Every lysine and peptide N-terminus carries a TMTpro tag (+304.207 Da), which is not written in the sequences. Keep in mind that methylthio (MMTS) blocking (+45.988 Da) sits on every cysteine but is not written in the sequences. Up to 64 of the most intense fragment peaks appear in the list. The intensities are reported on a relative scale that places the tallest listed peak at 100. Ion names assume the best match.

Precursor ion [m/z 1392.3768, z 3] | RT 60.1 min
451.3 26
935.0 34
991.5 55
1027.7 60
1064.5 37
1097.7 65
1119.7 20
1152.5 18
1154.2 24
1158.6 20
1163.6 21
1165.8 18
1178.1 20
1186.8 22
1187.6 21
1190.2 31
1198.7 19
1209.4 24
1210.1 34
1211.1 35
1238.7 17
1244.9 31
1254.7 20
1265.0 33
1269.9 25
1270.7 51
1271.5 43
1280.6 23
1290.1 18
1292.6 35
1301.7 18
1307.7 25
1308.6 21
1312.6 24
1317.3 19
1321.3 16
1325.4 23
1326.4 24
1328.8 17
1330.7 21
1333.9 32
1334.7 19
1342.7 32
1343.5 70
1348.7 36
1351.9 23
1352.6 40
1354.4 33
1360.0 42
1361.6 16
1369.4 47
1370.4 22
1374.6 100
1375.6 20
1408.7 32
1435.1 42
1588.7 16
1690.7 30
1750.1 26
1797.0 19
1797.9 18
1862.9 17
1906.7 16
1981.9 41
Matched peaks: 1097.7 (y18^2), 991.5 (b14^2), 1435.1 (y21^2), 1981.9 (b14), 1064.5 (b9), 1348.7 (b21^2), 935.0 (b13^2), 1408.7 (y10), 1190.2 (b18^2), 1750.1 (b29^2), 451.3 (y1), 1307.7 (b11), 1154.2 (y19^2), 1351.9 (y9), 1308.6 (b11+i), 1163.6 (y7), 1254.7 (b19^2), 1797.0 (y14), 1797.9 (y14+i), 1862.9 (b31^2)
Suggested sequence: AAGSPSSSDQDEKLPGQDESTAGTSEQNDILK
Posterior probability: 0.90
Modified residues: only the fixed ones | Chemical formula: C155[13C]21H287N41[15N]6O68 | Calculated mass: 4174.0971 Da | Explained intensity: 32% | Bonds covered: 12 of 31 | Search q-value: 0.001 | Species: Homo sapiens | Observed mass: 4174.109 Da

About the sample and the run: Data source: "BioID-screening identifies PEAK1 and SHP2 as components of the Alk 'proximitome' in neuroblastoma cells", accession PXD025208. The sample was sourced from Homo sapiens. Experimental condition: strain: neuroblastoma cell line expressing inducible ALK-BirA*; material: cells; extract: streptavidin pull-down of biotinylated proteins. Digestion: trypsin. Fragmentation: CID; instrument: Orbitrap Fusion Lumos. Expect fragment mass errors of up to 0.5 m/z.